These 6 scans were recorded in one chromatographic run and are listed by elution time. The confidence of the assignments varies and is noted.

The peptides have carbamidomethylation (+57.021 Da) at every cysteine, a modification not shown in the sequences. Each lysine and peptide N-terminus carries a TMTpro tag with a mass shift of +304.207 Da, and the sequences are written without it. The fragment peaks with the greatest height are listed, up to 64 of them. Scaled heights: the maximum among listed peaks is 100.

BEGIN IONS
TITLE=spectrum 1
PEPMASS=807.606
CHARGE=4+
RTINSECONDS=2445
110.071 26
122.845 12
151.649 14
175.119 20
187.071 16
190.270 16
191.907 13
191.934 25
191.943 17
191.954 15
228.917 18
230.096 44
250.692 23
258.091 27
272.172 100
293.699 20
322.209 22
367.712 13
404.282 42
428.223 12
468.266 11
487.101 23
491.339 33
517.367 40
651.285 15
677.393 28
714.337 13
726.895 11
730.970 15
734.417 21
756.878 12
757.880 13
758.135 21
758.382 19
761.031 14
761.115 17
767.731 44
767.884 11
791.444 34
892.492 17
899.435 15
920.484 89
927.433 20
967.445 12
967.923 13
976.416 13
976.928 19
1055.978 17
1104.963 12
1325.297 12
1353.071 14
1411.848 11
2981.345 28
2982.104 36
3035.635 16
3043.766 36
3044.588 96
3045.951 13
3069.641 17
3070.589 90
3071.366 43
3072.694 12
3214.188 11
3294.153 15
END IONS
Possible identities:
#1 VLCGGEPCPENGRSPGSVST(+79.97)HHSS(+79.97)PR with an M+2 precursor	very low
#2 VLCGGEPCPENGRSPGSVS(+79.97)THHSS(+79.97)PR with an M+2 precursor	very low
#3 VLCGGEPCPENGRS(+79.97)PGSVSTHHSS(+79.97)PR with an M+2 precursor	very low
#4 VLCGGEPCPENGRSPGS(+79.97)VSTHHSS(+79.97)PR with an M+2 precursor	very low
These differ only in where the modification sits.
Fragment assignments, assuming the first: 110.07: immonium H, 175.12: y1, 272.17: y2, 404.28: b1, 428.22: y4-H3PO4, 517.37: b2, 677.39: b3, 734.42: b4, 791.44: b5, 892.49: a6, 920.48: b6

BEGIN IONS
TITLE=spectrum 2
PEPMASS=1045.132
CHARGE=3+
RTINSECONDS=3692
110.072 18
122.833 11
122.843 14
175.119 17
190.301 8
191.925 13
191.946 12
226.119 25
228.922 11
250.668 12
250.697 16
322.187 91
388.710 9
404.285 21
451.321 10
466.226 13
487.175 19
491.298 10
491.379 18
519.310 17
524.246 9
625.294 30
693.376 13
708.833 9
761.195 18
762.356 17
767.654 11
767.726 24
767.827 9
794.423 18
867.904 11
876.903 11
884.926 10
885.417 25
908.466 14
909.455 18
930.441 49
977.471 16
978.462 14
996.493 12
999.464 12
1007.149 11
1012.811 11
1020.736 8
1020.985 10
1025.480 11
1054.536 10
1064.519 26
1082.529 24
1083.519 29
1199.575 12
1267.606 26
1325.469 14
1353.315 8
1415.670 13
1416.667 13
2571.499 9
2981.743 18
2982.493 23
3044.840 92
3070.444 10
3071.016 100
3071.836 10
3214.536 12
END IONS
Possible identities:
#1 VDSSTNSSPSPQQSESLS(+79.97)PAHTSDFR with an M+1 precursor	high
Calculated monoisotopic mass: 3131.4005 Da; Organism: Mus musculus
Fragment assignments: 110.07: immonium H, 175.12: y1, 322.19: y2, 404.29: b1, 519.31: b2, 524.25: y4, 625.29: y5, 693.38: b4, 762.36: y6, 794.42: b5, 908.47: b6, 930.44: y8, 978.46: b7-NH3, 999.46: y9-H3PO4, 1054.54: a8, 1064.52: b8-H2O, 1082.53: b8, 1199.58: y11-H3PO4

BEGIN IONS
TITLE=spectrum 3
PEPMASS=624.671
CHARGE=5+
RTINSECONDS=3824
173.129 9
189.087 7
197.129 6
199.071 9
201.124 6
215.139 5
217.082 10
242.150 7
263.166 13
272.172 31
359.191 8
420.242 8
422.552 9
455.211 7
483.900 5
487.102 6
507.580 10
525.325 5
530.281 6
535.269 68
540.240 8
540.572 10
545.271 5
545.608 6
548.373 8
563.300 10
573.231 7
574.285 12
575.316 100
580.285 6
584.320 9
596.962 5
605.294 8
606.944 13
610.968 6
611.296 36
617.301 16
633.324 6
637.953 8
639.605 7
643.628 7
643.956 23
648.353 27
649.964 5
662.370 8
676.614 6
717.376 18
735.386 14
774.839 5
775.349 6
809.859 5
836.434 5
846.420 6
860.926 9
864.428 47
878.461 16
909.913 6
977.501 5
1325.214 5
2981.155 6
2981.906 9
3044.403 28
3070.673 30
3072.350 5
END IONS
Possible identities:
#1 DDISEIQS(+79.97)LASDHS(+79.97)GRS(+79.97)HDRPPR	very low
#2 DDISEIQSLAS(+79.97)DHS(+79.97)GRS(+79.97)HDRPPR	very low
#3 DDISEIQS(+79.97)LAS(+79.97)DHSGRS(+79.97)HDRPPR	very low
These differ only in where the modification sits.
Organism: Mus musculus
Fragment assignments, assuming the first: 263.17: y4^2, 272.17: y2, 420.24: b1, 525.33: y4, 530.28: y9-H3PO4^2, 535.27: b2, 648.35: b3, 717.38: b4-H2O, 735.39: b4, 836.43: a5, 846.42: b5-H2O, 864.43: b5

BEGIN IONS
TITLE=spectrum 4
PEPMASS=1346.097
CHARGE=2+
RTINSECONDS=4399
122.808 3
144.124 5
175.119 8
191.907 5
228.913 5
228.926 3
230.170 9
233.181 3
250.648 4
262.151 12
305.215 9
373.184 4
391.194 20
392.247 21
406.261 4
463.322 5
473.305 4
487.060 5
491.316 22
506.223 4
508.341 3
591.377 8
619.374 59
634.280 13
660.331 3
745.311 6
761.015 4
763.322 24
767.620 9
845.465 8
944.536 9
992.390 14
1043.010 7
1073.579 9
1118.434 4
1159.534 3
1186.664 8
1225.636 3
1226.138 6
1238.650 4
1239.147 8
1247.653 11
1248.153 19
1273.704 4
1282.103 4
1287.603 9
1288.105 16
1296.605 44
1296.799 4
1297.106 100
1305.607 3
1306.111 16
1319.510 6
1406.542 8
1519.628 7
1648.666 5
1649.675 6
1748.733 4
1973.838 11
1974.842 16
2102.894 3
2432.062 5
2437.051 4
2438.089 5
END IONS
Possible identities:
#1 SVQPEVELSGGSGS(+79.97)GGDEGADESR with an M+1 precursor	medium
#2 SVQPEVELSGGS(+79.97)GSGGDEGADESR with an M+1 precursor	very low
These differ only in where the modification sits.
Organism: Mus musculus
Fragment assignments, assuming the first: 175.12: y1, 262.15: y2, 305.22: intact tag, 373.18: y3-H2O, 391.19: y3, 392.25: b1, 463.32: a2, 473.31: b2-H2O, 491.32: b2, 506.22: y4, 591.38: a3, 619.37: b3, 634.28: y6, 745.31: y7-H2O, 763.32: y7, 845.47: b5, 944.54: b6, 992.39: y10, 1073.58: b7, 1118.43: y12-H3PO4, 1186.66: b8, 1273.70: b9, 1296.61: p-H3PO4^2, 1297.11: p-H3PO4^2 M+1, 1319.51: y15-H3PO4, 1406.54: y16-H3PO4, 1519.63: y17-H3PO4, 1648.67: y18-H3PO4, 1649.68: y18-H3PO4 M+1, 1973.84: y21-H3PO4, 1974.84: y21-H3PO4 M+1

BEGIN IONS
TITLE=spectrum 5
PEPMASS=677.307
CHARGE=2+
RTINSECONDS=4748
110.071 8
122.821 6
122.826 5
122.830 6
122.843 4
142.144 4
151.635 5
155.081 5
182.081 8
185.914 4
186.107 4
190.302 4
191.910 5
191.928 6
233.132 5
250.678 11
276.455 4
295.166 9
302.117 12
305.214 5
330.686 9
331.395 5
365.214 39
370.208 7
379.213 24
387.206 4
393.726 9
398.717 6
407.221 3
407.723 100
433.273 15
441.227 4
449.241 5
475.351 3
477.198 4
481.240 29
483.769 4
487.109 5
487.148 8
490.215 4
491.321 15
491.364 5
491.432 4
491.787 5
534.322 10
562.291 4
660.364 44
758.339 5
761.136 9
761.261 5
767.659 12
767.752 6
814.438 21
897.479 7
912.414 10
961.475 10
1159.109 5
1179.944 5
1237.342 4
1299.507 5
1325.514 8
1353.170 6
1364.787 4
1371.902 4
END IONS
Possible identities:
#1 QTGS(+79.97)PGM(+15.99)IY	high
Calculated monoisotopic mass: 1352.6008 Da; Organism: Mus musculus
Fragment assignments: 182.08: y1, 295.17: y2, 302.12: PGM(+15.99) internal, 305.21: intact tag, 433.27: b1, 534.32: b2, 660.36: b4-H3PO4, 758.34: b4, 814.44: b6-H3PO4, 912.41: b6, 961.48: b7-H3PO4

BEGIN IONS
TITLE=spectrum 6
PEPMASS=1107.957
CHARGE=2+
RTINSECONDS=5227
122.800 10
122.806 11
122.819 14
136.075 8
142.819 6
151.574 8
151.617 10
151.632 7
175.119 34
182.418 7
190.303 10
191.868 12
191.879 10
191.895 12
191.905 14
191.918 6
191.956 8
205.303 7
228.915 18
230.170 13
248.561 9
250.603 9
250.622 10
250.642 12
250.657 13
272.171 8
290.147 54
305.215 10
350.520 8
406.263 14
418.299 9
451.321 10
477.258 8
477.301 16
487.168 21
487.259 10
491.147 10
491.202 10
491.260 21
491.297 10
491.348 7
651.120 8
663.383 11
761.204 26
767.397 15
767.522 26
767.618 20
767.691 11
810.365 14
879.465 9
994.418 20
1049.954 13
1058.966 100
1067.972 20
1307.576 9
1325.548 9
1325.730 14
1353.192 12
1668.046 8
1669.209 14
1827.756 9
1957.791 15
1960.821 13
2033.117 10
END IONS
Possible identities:
#1 TAWSEEDS(+79.97)DYEIDDR	high
Calculated monoisotopic mass: 2213.8963 Da; Organism: Mus musculus
Fragment assignments: 136.08: immonium Y, 175.12: y1, 290.15: y2, 305.22: intact tag, 406.26: b1, 477.30: b2, 663.38: b3, 810.37: y6, 879.47: b5, 994.42: y8-H3PO4, 1058.97: p-H3PO4^2, 1307.58: b9-H3PO4

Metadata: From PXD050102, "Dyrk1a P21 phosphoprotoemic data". Sample: Mus musculus. Conditions of this sample: material: whole brain; time: postnatal day 21; extract: phosphopeptide immunoaffinity enrichment. Enzyme: trypsin. Instrument = Orbitrap Fusion; fragmentation = HCD.